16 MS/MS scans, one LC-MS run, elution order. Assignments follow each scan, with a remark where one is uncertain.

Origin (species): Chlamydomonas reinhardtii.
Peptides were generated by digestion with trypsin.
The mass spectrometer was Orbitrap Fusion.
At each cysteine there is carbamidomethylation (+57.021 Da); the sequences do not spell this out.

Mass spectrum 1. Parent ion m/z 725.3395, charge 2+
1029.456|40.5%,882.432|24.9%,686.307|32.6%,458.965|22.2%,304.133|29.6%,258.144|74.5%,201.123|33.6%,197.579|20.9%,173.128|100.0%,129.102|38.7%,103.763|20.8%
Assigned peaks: 686.307 (y6) | 201.123 (b2 +SL) | 258.144 (b3 +G) | 129.102 (y1-H2O) | 882.432 (y8-CH4SO) | 173.128 (a2) | 304.133 (internal-GVM(ox))
Candidate: SLGVM(ox)IM(ox)THADDK, probability 90%
Bond coverage: 3 of 12
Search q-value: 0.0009
From protein: proline--tRNA ligase (CHLRE_10g429100v5, A0A2K3D9Q8)

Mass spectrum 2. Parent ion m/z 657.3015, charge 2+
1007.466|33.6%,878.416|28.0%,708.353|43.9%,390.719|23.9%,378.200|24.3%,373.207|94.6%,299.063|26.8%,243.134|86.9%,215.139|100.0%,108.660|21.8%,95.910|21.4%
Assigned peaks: 373.207 (y3 +PEK) | 708.353 (y6 +FST) | 243.134 (b2 +LE) | 1007.466 (y9-CH4SO) | 215.139 (a2)
Candidate: LEESM(ox)FSTPEK, probability 90%
Bond coverage: 3 of 10
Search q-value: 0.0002
From protein: SAM-dependent MTase RsmB/NOP-type domain-containing protein (CHLRE_03g179860v5, A0A2K3DXQ0)

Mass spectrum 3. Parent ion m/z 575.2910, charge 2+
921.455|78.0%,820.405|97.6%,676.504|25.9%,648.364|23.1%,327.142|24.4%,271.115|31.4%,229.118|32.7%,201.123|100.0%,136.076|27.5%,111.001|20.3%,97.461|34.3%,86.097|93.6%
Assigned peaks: 648.364 (y6) | 820.405 (y8 +GD) | 921.455 (y9 +T) | 229.118 (b2 +DL) | 201.123 (a2) | 86.097 (Imm-L/I)
Candidate: DLTGDASITTR, probability 90%
Bond coverage: 3 of 10
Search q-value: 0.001
From protein: Activator of Hsp90 ATPase AHSA1-like N-terminal domain-containing protein (CHLRE_08g358539v5, A0A2K3DG66)

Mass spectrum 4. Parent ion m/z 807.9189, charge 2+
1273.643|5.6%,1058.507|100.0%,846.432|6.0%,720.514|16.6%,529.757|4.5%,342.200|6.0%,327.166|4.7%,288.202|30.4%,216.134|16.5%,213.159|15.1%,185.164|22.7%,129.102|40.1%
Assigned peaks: 288.202 (y2 +LR) | 846.432 (y7) | 1058.507 (y9 +PD) | 529.757 (y9^2) | 1273.643 (y11 +SK) | 213.159 (b2 +IV) | 342.200 (b3 +E) | 185.164 (a2) | 216.134 (internal-SK)
Candidate: IVESKPDSQLDDLR, probability 90%
Bond coverage: 5 of 13
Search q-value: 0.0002
From protein: NEDD8-activating enzyme E1 regulatory subunit (CHLRE_01g002350v5, A0A2K3E4R9)

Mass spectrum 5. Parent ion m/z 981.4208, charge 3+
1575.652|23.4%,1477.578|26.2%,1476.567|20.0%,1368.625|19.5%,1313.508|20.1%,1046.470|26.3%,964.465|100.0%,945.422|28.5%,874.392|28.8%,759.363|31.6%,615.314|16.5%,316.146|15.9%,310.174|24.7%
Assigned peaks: 615.314 (y6) | 759.363 (y8 +GS) | 874.392 (y9 +D) | 945.422 (y10 +A) | 1046.470 (y11 +T) | 1313.508 (b12) | 1476.567 (b13 +Y) | 1575.652 (b14 +V) | 1477.578 (b13 isotope)
Candidate: VEEVHSTGDEDDYVYSATADGSGPAQDK, probability 90%
Bond coverage: 8 of 27
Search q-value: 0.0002
From protein: Activator of Hsp90 ATPase AHSA1-like N-terminal domain-containing protein (CHLRE_08g358539v5, A0A2K3DG66)

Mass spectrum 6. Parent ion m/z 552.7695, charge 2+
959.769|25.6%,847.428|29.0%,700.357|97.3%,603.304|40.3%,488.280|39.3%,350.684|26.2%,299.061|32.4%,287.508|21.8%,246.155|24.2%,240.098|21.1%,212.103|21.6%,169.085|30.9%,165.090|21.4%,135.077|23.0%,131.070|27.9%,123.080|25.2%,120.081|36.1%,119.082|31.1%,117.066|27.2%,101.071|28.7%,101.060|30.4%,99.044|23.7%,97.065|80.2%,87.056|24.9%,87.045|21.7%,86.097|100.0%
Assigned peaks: 246.155 (y2 +AR) | 488.280 (y4 +IE) | 603.304 (y5 +D) | 700.357 (y6 +P) | 350.684 (y6^2) | 847.428 (y7 +F) | 240.098 (b2-H2O) | 101.071 (a1) | 86.097 (Imm-L/I) | 120.081 (Imm-F)
Candidate: QEFPDIEAR, probability 99%
Bond coverage: 5 of 8
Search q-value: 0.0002
From protein: 3'-5' exonuclease domain-containing protein (CHLRE_02g083900v5, A0A2K3E0R8)

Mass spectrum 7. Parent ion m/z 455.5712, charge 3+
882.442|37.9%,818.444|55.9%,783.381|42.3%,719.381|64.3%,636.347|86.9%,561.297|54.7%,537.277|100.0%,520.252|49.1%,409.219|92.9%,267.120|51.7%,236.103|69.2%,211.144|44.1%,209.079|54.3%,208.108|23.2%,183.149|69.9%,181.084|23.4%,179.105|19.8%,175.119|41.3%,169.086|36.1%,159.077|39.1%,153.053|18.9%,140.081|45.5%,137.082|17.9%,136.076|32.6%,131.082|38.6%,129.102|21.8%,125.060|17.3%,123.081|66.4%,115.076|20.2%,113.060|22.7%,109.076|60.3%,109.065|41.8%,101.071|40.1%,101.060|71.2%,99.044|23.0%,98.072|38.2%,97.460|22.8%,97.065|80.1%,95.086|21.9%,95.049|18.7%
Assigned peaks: 175.119 (y1 +R) | 409.219 (y3 +AY) | 537.277 (y4 +Q) | 636.347 (y5 +V) | 783.381 (y6 +M(ox)) | 882.442 (y7 +V) | 159.077 (b2 +AS) | 520.252 (y4-NH3) | 719.381 (y6-CH4SO) | 131.082 (a2) | 101.071 (Imm-Q) | 136.076 (Imm-Y)
Candidate: ASNPLVM(ox)VQAYR, probability 99%
Bond coverage: 7 of 11
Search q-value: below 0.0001

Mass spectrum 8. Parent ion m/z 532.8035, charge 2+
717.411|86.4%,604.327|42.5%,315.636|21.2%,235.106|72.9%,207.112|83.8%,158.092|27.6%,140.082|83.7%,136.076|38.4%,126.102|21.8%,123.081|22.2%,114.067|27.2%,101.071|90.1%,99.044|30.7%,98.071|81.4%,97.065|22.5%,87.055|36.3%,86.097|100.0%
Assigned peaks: 604.327 (y6) | 717.411 (y7 +L) | 235.106 (b2 +AY) | 207.112 (a2) | 86.097 (Imm-L/I) | 136.076 (Imm-Y)
Candidate: AYLLISDAAK, probability 90%
Bond coverage: 3 of 9
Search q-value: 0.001
From protein: SAP domain-containing protein (CHLRE_13g607500v5, A0A2K3D1K3)

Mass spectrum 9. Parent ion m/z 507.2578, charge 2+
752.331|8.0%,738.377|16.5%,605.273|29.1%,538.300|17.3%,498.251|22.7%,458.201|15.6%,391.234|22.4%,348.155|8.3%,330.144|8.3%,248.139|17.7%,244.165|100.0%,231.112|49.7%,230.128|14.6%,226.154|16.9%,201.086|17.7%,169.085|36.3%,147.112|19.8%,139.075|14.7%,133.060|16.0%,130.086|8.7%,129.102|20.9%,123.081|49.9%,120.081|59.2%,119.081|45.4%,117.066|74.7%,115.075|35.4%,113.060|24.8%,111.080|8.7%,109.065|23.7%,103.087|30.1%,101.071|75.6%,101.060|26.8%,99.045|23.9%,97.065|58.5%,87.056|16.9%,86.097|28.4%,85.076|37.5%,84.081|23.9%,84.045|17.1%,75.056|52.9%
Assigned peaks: 147.112 (y1 +K) | 244.165 (y2 +P) | 391.234 (y3 +F) | 538.300 (y4 +F) | 738.377 (y6 +AE) | 129.102 (y1-H2O) | 130.086 (y1-NH3) | 226.154 (y2-H2O) | 330.144 (b3-NH3) | 458.201 (b4-H2O) | 605.273 (b5-H2O) | 752.331 (b6-H2O) | 101.071 (a1) | 248.139 (a2) | 498.251 (prec-H2O^2) | 348.155 (internal-FAE) | 84.045 (Imm-E-H2O) | 84.081 (Imm-K-NH3) | 120.081 (Imm-F)
Candidate: QFAEFFPK, probability 99%
Bond coverage: 5 of 7
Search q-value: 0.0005
From protein: Uncharacterized protein (CHLRE_07g345500v5, A0A2K3DKY9)

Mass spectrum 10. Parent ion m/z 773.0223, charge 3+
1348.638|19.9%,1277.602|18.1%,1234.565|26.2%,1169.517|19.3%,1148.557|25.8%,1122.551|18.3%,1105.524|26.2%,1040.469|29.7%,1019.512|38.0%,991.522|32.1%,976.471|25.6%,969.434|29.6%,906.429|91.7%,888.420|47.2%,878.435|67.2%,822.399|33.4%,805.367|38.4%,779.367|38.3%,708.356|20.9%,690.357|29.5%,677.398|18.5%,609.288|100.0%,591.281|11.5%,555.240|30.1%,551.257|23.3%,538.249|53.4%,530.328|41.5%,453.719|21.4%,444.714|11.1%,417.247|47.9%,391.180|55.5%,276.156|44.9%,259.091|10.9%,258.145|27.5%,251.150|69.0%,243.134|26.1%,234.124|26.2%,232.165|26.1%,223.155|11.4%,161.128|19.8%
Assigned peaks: 276.156 (y2 +EK) | 391.180 (y3 +D) | 538.249 (y4 +F) | 609.288 (y5 +A) | 708.356 (y6 +V) | 822.399 (y7 +N) | 969.434 (y8 +M(ox)) | 1040.469 (y9 +A) | 1169.517 (y10 +E) | 251.150 (b2 +LH) | 690.357 (b7) | 906.429 (b9 +DT) | 453.719 (b9^2) | 1019.512 (b10 +L) | 1148.557 (b11 +E) | 1277.602 (b12 +E) | 1348.638 (b13 +A) | 805.367 (b15^2 +M(ox)N) | 258.145 (y2-H2O) | 976.471 (y9-CH4SO) | 1234.565 (y11-CH4SO) | 888.420 (b9-H2O) | 444.714 (b9-H2O^2) | 223.155 (a2) | 878.435 (a9) | 991.522 (a10) | 243.134 (internal-LE) | 259.091 (internal-EE) | 555.240 (internal-PEGGVD)
Candidate: LHPEGGVDTLEEAM(ox)NVAFDEK, probability 90%
Bond coverage: 13 of 20
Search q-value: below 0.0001
From protein: Arylsulfatase (CHLRE_10g431800v5, A8IB85)

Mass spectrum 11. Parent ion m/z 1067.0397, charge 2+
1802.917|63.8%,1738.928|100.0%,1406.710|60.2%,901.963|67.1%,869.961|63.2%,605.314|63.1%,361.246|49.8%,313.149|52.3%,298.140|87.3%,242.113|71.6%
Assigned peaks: 361.246 (y3 +LTK) | 605.314 (y5 +DE) | 1406.710 (y12) | 1802.917 (y16) | 901.963 (y16^2) | 1738.928 (y16-CH4SO) | 869.961 (y16-CH4SO^2) | 242.113 (b3-H2O) | 313.149 (b4-H2O) | 298.140 (internal-APE)
Candidate: ASTAPEAVQAM(ox)LDKVDELTK, probability 60% / anything else, probability 40%

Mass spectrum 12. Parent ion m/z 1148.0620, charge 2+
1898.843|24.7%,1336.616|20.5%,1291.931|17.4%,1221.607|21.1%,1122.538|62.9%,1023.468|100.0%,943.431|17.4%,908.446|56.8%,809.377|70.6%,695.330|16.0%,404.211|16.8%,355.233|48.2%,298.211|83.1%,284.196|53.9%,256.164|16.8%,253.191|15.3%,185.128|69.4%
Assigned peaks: 404.211 (y3 +EQK) | 695.330 (y5 +YQ) | 809.377 (y6 +N) | 908.446 (y7 +V) | 1023.468 (y8 +D) | 1122.538 (y9 +V) | 1221.607 (y10 +V) | 1336.616 (y11 +D) | 1898.843 (y17) | 185.128 (b2 +LA) | 298.211 (b3 +I) | 284.196 (internal-AIV) | 355.233 (internal-AIVA)
Candidate: LAIVAGGDDFDVVDVNYQEQK, probability 99%
Bond coverage: 11 of 20
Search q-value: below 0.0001
From protein: glutathione transferase (CHLRE_17g742300v5, A0A2K3CRU8)

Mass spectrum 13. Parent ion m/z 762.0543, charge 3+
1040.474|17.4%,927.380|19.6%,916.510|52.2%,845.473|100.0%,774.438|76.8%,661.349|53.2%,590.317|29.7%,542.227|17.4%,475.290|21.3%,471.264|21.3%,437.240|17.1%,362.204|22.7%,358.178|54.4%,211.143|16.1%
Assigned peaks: 362.204 (y3 +NTK) | 475.290 (y4 +L) | 590.317 (y5 +D) | 661.349 (y6 +A) | 774.438 (y7 +L) | 845.473 (y8 +A) | 916.510 (y9 +A) | 927.380 (b8) | 1040.474 (b9 +I) | 358.178 (internal-PM(ox)L) | 471.264 (internal-PM(ox)LI)
Candidate: FSDGYPM(ox)LIVTQAALADLNTK, probability 90%
Bond coverage: 9 of 20
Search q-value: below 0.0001
From protein: MOSC domain-containing protein (ARC, F8UWQ7)

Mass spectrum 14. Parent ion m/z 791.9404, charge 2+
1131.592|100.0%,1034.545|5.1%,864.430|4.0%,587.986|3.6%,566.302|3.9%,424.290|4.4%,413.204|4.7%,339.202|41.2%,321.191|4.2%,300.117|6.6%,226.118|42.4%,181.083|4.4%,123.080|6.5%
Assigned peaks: 864.430 (y6) | 1034.545 (y8 +GL) | 1131.592 (y9 +P) | 566.302 (y9^2) | 339.202 (b3 +IPQ) | 321.191 (b3-H2O) | 226.118 (internal-PQ)
Candidate: IPQIPGLEVWFQR, probability 90%
Bond coverage: 4 of 12
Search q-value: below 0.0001
From protein: ATP phosphoribosyltransferase (CHLRE_09g410650v5, A0A2K3DFM2)

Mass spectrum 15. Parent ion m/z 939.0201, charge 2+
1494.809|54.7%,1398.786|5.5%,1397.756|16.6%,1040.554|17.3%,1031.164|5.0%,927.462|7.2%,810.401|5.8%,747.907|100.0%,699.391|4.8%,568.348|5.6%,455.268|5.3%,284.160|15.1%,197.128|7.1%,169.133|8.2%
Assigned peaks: 927.462 (y8) | 1040.554 (y9 +I) | 1397.756 (y12 +PFI) | 699.391 (y12^2) | 1494.809 (y13 +P) | 747.907 (y13^2) | 284.160 (b3 +SVP) | 169.133 (internal-VP-CO) | 197.128 (internal-VP) | 455.268 (internal-PPFI) | 568.348 (internal-PPFII)
Candidate: SVPVPPFIINYSGALFR, probability 90%
Bond coverage: 5 of 16
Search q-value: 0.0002
From protein: DUF1995 domain-containing protein (CHLRE_03g184550v5, A0A2K3DY03)

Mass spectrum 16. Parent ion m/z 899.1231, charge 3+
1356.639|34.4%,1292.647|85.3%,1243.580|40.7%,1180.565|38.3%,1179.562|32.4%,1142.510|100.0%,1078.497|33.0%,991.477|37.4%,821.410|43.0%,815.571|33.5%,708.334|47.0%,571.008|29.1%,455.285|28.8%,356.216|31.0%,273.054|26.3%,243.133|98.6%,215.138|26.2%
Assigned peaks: 708.334 (y6) | 821.410 (y7 +L) | 1142.510 (y10 +SSM(ox)) | 1356.639 (y12 +LT) | 243.133 (b2 +EL) | 356.216 (b3 +L) | 455.285 (b4 +V) | 991.477 (y9-CH4SO) | 1179.562 (y11-CH4SO) | 1292.647 (y12-CH4SO) | 215.138 (a2) | 1180.565 (y11-CH4SO isotope)
Candidate: ELLVEQLTAADGVLTSSM(ox)LEDAFAR, probability 90%
Bond coverage: 7 of 24
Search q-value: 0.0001
From protein: MI domain-containing protein (CHLRE_17g696250v5, A0A2K3CNL9)